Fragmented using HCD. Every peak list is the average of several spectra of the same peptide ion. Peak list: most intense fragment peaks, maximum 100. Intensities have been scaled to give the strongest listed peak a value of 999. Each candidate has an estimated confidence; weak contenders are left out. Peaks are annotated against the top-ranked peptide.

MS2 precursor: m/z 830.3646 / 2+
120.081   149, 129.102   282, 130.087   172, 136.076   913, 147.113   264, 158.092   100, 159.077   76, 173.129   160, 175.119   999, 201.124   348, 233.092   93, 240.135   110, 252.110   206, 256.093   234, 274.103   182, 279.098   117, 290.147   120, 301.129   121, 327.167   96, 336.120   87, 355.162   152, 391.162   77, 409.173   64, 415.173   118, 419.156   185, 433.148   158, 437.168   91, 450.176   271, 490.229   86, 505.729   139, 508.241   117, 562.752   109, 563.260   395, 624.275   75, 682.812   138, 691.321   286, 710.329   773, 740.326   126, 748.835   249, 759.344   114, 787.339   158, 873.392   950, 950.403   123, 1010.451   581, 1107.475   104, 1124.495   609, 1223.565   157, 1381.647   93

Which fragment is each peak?
y1 +R: 175.119
y2 +D: 290.147
y3 +C[Carbamidomethyl]: 450.176
y4 +L: 563.260
y5 +F: 710.329
y6 +Y: 873.392
y7 +H: 1010.451
y7 2+: 505.729
y8 +N: 1124.495
y8 2+: 562.752
y9 +V: 1223.565
y11 2+ +GT: 691.321
y12 2+ +N[Deamidated]: 748.835
b2 +YN[Deamidated]: 279.098
b3 +G: 336.120
b4 +T: 437.168
b7 +VNH: 787.339
b8 +Y: 950.403
y1-NH3: 158.092
y3-NH3: 433.148
y8-NH3: 1107.475
y11-NH3 2+: 682.812
y12-NH3 2+: 740.326
b4-H2O: 419.156
a4: 409.173
a7: 759.344
GT internal: 159.077
TV-CO internal: 173.129
TV internal: 201.124
NH internal: 252.110
N[Deamidated]GT-H2O internal: 256.093
N[Deamidated]GT internal: 274.103
HY internal: 301.129
NHY internal: 415.173
imm F: 120.081
imm Y: 136.076

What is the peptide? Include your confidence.
YN[Deamidated]GTVNHYFLC[Carbamidomethyl]DR
How sure: 99%

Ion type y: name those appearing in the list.
y1, y2, y3, y4, y5, y6, y7, y8, y9, y11 and y12.

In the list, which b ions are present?
b2, b3, b4, b7 and b8.